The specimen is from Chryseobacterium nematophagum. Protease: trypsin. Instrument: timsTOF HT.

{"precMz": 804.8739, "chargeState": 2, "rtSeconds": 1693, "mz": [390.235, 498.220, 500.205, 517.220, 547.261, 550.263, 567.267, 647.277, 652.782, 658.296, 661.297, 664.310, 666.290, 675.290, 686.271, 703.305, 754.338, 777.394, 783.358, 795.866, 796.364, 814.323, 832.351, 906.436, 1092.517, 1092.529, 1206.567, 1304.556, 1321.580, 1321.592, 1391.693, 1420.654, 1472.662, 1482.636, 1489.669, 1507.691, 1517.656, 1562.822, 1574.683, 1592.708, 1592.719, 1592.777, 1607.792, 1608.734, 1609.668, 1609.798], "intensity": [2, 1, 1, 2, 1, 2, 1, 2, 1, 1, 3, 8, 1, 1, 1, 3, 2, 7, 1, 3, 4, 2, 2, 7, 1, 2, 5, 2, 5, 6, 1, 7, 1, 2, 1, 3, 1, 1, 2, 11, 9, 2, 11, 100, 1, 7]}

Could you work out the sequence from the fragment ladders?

The precursor sits at m/z 804.8739 with charge 2+, so the neutral mass is 1607.733 Da.

y ladder from the C-terminus, baseline water + proton = 19.018:
y(n) 390.235: +371.217 = an unread stretch
y(n) 550.263: +160.028 = C(+57.02)
y(n) 664.310: +114.047 = N
y(n) 777.394: +113.084 = L/I
y(n) 906.436: +129.042 = E
y(n) 1092.517: +186.081 = W
y(n) 1206.567: +114.050 = N
y(n) 1321.580: +115.013 = D
y(n) 1420.654: +99.074 = V
y(n) 1507.691: +87.037 = S
From the end of the y ladder to the whole peptide (MH+): 101.05 = T

b series, N-terminal end first, starting from the mass of a proton (1.007):
b(n) 703.305: +702.298 = an unread stretch
b(n) 832.351: +129.046 = E

The steps fix TSVDNWELNC(cam)[371.217 Da], where a mass stands for residues that they leave open. I and L are not distinguished.

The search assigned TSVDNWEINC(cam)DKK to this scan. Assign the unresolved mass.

371.217 Da is DKK, whose residues add up to 371.217.
The peptide's calculated mass is 1607.725 Da.

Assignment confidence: 0.99
Marked peaks: y3 (390.235) | y4 (550.263) | y5 (664.310) | y6 (777.394) | y7 (906.436) | y8 (1092.517) | y9 (1206.567) | y10 (1321.580) | y10^2 (661.297) | y11 (1420.654) | y12 (1507.691) | b6 (703.305) | b7 (832.351) | y5-NH3 (647.277) | y10-NH3 (1304.556) | y10-NH3^2 (652.782) | y12-H2O (1489.669) | b5-NH3 (500.205) | precursor-H2O^2 (795.866) | precursor-NH3^2 (796.364) | precursor (1608.734)